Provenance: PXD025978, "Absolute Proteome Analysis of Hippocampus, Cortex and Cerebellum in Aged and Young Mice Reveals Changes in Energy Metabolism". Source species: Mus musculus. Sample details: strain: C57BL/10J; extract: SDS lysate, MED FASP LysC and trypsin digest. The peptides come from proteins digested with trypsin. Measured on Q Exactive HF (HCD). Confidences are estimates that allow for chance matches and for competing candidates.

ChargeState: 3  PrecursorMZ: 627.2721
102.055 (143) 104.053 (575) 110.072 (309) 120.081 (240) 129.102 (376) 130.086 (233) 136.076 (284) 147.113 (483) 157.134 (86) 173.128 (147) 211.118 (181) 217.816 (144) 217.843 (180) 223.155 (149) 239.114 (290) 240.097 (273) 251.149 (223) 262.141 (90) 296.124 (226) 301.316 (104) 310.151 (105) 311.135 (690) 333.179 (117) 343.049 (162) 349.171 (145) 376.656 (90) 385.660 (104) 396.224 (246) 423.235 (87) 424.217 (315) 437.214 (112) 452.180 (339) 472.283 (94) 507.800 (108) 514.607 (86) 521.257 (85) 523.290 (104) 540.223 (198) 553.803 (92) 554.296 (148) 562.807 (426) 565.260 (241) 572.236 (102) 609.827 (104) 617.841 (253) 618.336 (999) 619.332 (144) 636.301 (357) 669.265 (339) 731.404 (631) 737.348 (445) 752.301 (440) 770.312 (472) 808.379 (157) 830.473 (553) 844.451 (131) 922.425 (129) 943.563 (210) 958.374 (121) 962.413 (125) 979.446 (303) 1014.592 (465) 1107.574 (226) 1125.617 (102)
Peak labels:
147.113,y1
262.141,y2
349.171,y3
452.180,y4
565.260,y5
636.301,y6
737.348,y7
808.379,y8
922.425,y9
979.446,y10
251.149,b2
437.214,b4
540.223,b5
669.265,b6
770.312,b7
385.660,b7++
958.374,b9
572.236,b11++
129.102,y1-H2O
130.086,y1-NH3
752.301,b7-H2O
376.656,b7-H2O++
223.155,a2
102.055,Imm-E
104.053,Imm-M
110.072,Imm-H
Ranked matches:
- HLDACETMGNATAICSDK 99%
Modified residues: none | Mass error: +1.8 ppm | Backbone bonds with an ion: 15 of 17 | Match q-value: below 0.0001 | Residues the ladder does not order: H1-L2, D3-A4